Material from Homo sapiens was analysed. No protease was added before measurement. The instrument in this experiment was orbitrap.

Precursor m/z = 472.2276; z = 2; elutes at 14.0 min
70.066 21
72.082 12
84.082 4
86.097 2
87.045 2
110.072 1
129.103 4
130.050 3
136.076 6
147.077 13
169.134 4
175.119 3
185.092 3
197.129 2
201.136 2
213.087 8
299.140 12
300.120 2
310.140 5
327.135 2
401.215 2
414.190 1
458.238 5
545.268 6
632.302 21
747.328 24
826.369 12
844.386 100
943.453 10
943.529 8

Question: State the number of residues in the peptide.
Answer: A total of 9 residues.

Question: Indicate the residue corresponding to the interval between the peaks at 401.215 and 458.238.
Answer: Delta = 57.023; match: glycine (G) (residue mass 57.021).

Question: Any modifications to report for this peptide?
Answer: No modification to report.

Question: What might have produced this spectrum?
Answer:
  VPDSSGPER [99%]

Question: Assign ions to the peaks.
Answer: 70.066 is immonium P | 72.082 is immonium V | 169.134 is a2 | 175.119 is y1 | 185.092 is internal PD-CO | 197.129 is b2 | 213.087 is internal PD | 300.120 is internal PDS | 401.215 is y3 | 458.238 is y4 | 545.268 is y5 | 632.302 is y6 | 747.328 is y7 | 826.369 is y8-H2O | 844.386 is y8 | 943.453 is p

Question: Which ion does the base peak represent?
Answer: What appears at m/z 844.386 is y8, namely the last 8 residues (PDSSGPER), charge 1+.

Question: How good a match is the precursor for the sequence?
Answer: Theory gives m/z 472.2276; the error is then 0.0 ppm.

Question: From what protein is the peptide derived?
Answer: Heterogeneous nuclear ribonucleoprotein K (HNRNPK, P61978), residues 78 to 86.